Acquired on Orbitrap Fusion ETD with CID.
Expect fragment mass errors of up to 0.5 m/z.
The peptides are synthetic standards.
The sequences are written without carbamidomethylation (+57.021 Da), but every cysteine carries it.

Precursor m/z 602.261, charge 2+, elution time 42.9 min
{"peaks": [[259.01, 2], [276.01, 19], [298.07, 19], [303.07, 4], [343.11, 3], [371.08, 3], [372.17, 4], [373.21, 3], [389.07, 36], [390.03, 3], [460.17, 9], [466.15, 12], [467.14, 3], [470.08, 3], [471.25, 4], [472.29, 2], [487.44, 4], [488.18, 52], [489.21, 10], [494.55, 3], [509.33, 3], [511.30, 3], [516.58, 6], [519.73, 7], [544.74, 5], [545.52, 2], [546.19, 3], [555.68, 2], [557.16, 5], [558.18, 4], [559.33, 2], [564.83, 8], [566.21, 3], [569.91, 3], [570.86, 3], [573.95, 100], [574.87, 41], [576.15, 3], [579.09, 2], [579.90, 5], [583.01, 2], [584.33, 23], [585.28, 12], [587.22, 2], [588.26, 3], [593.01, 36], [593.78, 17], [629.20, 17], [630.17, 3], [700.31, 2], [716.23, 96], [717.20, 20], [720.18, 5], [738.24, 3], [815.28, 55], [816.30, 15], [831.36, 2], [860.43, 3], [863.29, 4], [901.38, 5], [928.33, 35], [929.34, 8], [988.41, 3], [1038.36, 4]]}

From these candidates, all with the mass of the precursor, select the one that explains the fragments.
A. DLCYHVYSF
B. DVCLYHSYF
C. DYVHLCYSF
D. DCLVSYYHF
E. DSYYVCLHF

Answer D: DCLVSYYHF. Matched b and y ions stand at 6 for A, 5 for B, 4 for C, 15 for D and 6 for E.

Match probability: 0.99
Fragment ions:
- 716.23: y5
- 815.28: y6
- 488.18: b4
- 389.07: b3
- 593.01: parent-H2O++
- 928.33: y7
- 717.20: y5 iso1
- 276.01: b2
- 629.20: y4
- 816.30: y6 iso1
- 466.15: y3
- 489.21: b4 iso1
- 460.17: a4
- 929.34: y7 iso1
- 557.16: b5-H2O
- 901.38: b7
- 720.18: b6-H2O
- 1038.36: b8
- 303.07: y2
- 390.03: b3 iso1
- 738.24: b6
- 467.14: y3 iso1
- 371.08: b3-H2O
- 630.17: y4 iso1
- 470.08: b4-H2O